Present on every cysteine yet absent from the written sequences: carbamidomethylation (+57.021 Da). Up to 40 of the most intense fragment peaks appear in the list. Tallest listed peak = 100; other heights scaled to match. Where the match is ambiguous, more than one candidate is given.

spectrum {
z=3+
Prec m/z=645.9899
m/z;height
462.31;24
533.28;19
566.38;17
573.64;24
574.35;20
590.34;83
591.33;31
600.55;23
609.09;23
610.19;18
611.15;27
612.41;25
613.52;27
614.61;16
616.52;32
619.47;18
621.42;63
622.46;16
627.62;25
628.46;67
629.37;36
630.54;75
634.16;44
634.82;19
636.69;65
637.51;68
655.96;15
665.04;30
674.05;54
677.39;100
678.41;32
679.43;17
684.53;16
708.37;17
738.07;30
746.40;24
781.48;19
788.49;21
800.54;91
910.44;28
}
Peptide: SPIFNHFSESLSGASSIR, probability 90%
Modifications: none
Molecular formula: C85H130N24O28
Mass error: -0.4 ppm
Intensity explained: 35%
Cleavages seen: 6 of 17
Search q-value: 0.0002
Measured neutral mass: 1934.948 Da
Order not shown by the fragments: S1-F4, N5-L11, S16-R18
Identified fragments: 462.31 is y4, 533.28 is y5, 590.34 is y6, 591.33 is y6 13C, 630.54 is b11^2, 665.04 is b12-18^2, 674.05 is b12^2, 677.39 is y7, 678.41 is y7 13C, 746.40 is y14^2, 781.48 is b15^2

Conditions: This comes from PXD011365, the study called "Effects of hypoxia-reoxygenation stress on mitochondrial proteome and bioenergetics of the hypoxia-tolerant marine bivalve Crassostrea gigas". This sample is of Magallana gigas origin. Sample details: material: gill mitochondria; extract: phosphoprotein-enriched mitochondrial proteins. The peptides result from digestion with trypsin. Fragment masses are of low resolution, good to about 0.5 m/z.